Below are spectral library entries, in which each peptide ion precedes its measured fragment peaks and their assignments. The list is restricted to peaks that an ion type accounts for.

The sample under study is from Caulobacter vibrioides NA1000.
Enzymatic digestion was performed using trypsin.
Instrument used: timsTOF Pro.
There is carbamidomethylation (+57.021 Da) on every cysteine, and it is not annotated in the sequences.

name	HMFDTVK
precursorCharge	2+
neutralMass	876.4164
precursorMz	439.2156
#m/e	intensity	assignment
269.105	417	b2
347.229	153	y3
364.148	123	int FDT
394.144	208	int MFD
398.160	274	b3-H2O
416.171	163	b3
462.253	191	y4
531.195	999	b4
609.321	399	y5
614.239	887	b5-H2O
632.252	553	b5
713.303	126	b6-H2O
722.350	110	y6-H2O
731.320	154	b6
740.365	384	y6
877.418	536	parent
//
Est. probability: 99%

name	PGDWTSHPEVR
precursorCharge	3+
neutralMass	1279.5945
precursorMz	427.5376
#m/e	intensity	assignment
274.185	84	y2
319.172	57	y5++
403.227	114	y3
483.247	97	y4-NH3
500.283	999	y4
506.262	125	y8++
637.342	230	y5
644.258	45	b6
724.374	430	y6
807.414	58	y7-H2O
825.423	299	y7
//
Est. probability: 99%

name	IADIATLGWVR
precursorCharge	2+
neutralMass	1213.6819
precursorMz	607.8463
#m/e	intensity	assignment
300.154	255	b3
371.192	165	int ADIA
413.232	285	b4
460.264	240	y3
517.281	170	y4
630.383	225	y5
731.422	999	y6
785.425	385	y7-NH3
802.465	515	y7
1030.584	360	y9
1101.615	145	y10
//
Est. probability: 99%